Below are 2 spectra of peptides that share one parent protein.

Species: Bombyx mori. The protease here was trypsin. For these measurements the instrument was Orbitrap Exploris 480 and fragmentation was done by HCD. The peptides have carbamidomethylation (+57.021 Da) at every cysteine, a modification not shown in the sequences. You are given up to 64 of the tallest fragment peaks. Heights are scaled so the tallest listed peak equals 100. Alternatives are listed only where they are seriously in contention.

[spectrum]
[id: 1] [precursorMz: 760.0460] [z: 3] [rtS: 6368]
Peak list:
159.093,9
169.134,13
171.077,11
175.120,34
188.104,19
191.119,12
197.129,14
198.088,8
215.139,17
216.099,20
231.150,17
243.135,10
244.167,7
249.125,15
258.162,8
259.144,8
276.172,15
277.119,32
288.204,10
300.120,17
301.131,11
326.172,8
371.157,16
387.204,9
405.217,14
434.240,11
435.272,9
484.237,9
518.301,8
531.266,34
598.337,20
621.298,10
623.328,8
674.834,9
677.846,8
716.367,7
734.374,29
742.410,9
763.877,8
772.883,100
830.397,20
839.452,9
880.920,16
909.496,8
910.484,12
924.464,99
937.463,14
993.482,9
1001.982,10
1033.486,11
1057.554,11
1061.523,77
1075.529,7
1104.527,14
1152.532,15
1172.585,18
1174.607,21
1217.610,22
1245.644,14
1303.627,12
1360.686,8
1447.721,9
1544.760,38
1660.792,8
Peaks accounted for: y1 = 175.120 | y2 = 288.204 | y3 = 435.272 | y4 = 598.337 | y6 = 924.464 | y7 = 1061.523 | y7^2 = 531.266 | y8 = 1174.607 | y9 = 1245.644 | y9^2 = 623.328 | y10 = 1360.686 | y12 = 1544.760 | y12^2 = 772.883 | y13^2 = 830.397 | y14^2 = 880.920 | y15^2 = 937.463 | y16^2 = 1001.982 | y17^2 = 1075.529 | b2 = 276.172 | b3 = 405.217 | b4 = 518.301 | b6 = 734.374 | b9 = 1033.486 | b10 = 1104.527 | b11 = 1217.610 | y12-H2O^2 = 763.877 | b2-H2O = 258.162 | b2-NH3 = 259.144 | b3-H2O = 387.204 | b6-H2O = 716.367 | internal-LT-H2O = 197.129 | internal-LT = 215.139 | internal-EL = 243.135 | internal-FE-CO = 249.125 | internal-FE = 277.119 | internal-DPS = 300.120 | internal-HY = 301.131 | internal-PSDA = 371.157 | internal-PSDALH = 621.298
Call: KFELTDPSDALHYYYFLR
Est. probability: 0.99

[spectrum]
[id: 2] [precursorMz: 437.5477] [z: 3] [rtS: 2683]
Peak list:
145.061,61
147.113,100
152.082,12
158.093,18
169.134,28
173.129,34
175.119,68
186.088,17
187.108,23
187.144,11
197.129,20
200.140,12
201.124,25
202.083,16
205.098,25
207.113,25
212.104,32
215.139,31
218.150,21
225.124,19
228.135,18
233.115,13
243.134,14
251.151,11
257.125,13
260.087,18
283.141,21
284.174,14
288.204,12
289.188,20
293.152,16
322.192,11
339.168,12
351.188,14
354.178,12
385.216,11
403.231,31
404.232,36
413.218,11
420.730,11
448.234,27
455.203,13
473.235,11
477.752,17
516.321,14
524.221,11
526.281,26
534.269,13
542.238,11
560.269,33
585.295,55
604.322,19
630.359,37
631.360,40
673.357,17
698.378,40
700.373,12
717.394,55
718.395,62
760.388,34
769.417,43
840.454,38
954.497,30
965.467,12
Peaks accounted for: y1 = 175.119 | y2 = 288.204 | y3 = 448.234 | y4 = 585.295 | y4^2 = 293.152 | y5 = 698.378 | y6 = 769.417 | y6^2 = 385.216 | y7 = 840.454 | y7^2 = 420.730 | y8 = 954.497 | y8^2 = 477.752 | y9^2 = 526.281 | y9^3 = 351.188 | b2 = 145.061 | b3 = 260.087 | y1-NH3 = 158.093 | internal-NAA = 257.125 | internal-PNA = 283.141 | internal-PNAA = 354.178 | internal-PNAALH = 604.322
Call: SGDPNAALHCLR
Est. probability: 0.99

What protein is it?
Nuclear pore protein (101742073, A0A8R1WQE3).

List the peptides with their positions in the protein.
SGDPNAALHCLR (330-341), KFELTDPSDALHYYYFLR (537-554).

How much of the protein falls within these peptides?
The peptides include 30 of the 820 residues of the protein (4%).